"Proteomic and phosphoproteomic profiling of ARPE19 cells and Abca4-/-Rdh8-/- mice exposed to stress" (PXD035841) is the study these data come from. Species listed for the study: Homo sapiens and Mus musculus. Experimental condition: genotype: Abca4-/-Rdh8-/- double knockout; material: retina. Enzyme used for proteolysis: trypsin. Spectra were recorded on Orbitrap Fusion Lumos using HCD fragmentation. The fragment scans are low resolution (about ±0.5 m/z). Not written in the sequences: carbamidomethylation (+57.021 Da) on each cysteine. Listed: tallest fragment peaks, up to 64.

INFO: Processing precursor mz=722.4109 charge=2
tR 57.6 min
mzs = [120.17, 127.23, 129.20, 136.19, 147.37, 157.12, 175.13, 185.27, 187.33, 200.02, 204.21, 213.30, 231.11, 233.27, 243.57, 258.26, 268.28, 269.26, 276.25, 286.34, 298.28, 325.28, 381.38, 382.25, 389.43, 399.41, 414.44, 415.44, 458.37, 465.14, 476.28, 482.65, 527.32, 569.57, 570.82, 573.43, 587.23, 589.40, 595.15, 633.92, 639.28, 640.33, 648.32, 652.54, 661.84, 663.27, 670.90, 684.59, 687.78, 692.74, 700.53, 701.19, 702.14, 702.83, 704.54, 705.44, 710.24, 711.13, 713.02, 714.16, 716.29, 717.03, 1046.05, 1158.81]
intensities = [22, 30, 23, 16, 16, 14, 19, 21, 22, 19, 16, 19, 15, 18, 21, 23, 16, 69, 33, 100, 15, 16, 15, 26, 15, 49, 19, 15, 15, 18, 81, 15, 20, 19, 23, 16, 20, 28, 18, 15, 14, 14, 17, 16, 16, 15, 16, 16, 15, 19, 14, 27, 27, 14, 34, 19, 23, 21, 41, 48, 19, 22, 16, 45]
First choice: NK[Carbamyl]LQSQLLSIEK
Assignment confidence: favoured
Other possibilities: [Carbamyl]-NKLQSQLLSIEK [outside chance]
What each peak is (best match): 129.20 is y1-H2O, 147.37 is y1, 258.26 is a2 or y2-H2O, 268.28 is b2-H2O, 269.26 is b2-NH3, 276.25 is y2, 286.34 is b2, 381.38 is b3-H2O, 382.25 is b3-NH3, 389.43 is y3, 399.41 is b3, 458.37 is y4-H2O, 476.28 is y4, 527.32 is b4, 589.40 is y5, 713.02 is p-H2O++, 1158.81 is y10